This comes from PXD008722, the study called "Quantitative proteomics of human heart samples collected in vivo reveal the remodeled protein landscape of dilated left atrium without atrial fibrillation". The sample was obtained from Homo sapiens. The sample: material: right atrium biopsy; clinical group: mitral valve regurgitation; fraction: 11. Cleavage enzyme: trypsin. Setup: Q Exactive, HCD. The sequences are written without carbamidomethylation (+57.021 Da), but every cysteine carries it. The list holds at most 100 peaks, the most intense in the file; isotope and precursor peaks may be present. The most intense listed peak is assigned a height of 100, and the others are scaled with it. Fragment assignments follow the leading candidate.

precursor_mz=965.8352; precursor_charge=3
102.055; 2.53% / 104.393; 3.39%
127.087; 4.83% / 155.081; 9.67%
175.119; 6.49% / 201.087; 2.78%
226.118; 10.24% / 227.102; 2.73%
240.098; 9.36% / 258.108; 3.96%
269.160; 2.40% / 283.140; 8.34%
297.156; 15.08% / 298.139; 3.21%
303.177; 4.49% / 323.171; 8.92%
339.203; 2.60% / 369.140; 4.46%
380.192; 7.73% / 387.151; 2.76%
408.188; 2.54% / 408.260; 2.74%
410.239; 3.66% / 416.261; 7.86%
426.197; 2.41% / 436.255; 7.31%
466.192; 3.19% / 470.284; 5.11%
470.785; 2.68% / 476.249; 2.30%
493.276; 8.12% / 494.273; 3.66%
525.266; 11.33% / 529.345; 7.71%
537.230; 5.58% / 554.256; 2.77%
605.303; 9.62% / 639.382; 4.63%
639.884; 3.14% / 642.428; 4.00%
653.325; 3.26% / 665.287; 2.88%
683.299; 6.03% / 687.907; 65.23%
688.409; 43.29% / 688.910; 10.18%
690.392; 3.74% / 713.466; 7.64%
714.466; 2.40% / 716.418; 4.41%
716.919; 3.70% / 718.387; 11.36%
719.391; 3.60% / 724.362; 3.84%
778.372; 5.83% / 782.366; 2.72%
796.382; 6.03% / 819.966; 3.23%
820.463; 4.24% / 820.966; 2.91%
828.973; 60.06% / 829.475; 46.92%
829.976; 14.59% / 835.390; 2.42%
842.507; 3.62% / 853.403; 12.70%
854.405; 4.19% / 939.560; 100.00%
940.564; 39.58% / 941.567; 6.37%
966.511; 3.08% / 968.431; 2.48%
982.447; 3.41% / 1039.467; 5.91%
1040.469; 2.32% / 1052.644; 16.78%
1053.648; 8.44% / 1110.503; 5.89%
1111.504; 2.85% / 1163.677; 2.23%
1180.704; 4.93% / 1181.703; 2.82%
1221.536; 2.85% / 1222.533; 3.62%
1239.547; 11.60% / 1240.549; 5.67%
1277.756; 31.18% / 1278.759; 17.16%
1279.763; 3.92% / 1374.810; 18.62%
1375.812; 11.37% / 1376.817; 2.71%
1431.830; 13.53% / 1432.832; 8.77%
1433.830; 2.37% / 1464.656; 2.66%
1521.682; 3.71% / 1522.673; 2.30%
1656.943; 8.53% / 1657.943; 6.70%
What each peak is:
* 102.055 = a1
* 127.087 = internal PG-CO
* 155.081 = internal PG
* 175.119 = y1
* 201.087 = internal AE
* 226.118 = internal PQ
* 227.102 = internal EP
* 240.098 = b2-H2O
* 258.108 = b2
* 283.140 = internal PGAG
* 297.156 = internal PAQ
* 298.139 = internal EPA
* 303.177 = y2
* 323.171 = internal PPQ
* 339.203 = internal PQL
* 369.140 = b3-H2O
* 380.192 = internal GPPQ
* 387.151 = b3
* 410.239 = internal PAQL
* 416.261 = y3
* 426.197 = internal QEPA
* 436.255 = internal PPQL
* 466.192 = b4-H2O
* 470.284 = y8²⁺
* 470.785 = y8²⁺ M+1
* 525.266 = internal PAQLN[Deamidated]
* 529.345 = y4
* 537.230 = b5-H2O
* 639.382 = y11²⁺
* 639.884 = y11²⁺ M+1
* 642.428 = y5
* 665.287 = b6-H2O
* 683.299 = b6
* 687.907 = y12²⁺
* 688.409 = y12²⁺ M+1
* 688.910 = y12²⁺ M+2
* 713.466 = y6
* 714.466 = y6 M+1
* 716.418 = y13²⁺
* 716.919 = y13²⁺ M+1
* 778.372 = b7-H2O
* 796.382 = b7
* 819.966 = y16-H2O²⁺
* 820.463 = y16-NH3²⁺
* 820.966 = y16-NH3²⁺ M+1
* 828.973 = y16²⁺
* 829.475 = y16²⁺ M+1
* 829.976 = y16²⁺ M+2
* 842.507 = y7
* 939.560 = y8
* 940.564 = y8 M+1
* 941.567 = y8 M+2
* 968.431 = b9
* 1039.467 = b10
* 1040.469 = b10 M+1
* 1052.644 = y9
* 1053.648 = y9 M+1
* 1110.503 = b11
* 1111.504 = b11 M+1
* 1163.677 = y10-NH3
* 1180.704 = y10
* 1181.703 = y10 M+1
* 1221.536 = b12-H2O
* 1222.533 = b12-H2O M+1
* 1239.547 = b12
* 1240.549 = b12 M+1
* 1277.756 = y11
* 1278.759 = y11 M+1
* 1279.763 = y11 M+2
* 1374.810 = y12
* 1375.812 = y12 M+1
* 1376.817 = y12 M+2
* 1431.830 = y13
* 1432.832 = y13 M+1
* 1433.830 = y13 M+2
* 1464.656 = b15
* 1521.682 = b16
* 1522.673 = b16 M+1
* 1656.943 = y16
* 1657.943 = y16 M+1
Leading candidate: EQEPAQLN[Deamidated]GAAEPGAGPPQLPEALLLQR - 99%
Modifications: deamidation on N8 | Molecular formula: C126H203N35O43 | Calculated monoisotopic mass: 2894.4774 Da | Intensity explained: 90% | Bonds covered: 21 of 27 | Protein match: Alpha-1-syntrophin (SNTA1, Q13424) | Protein positions: 58-85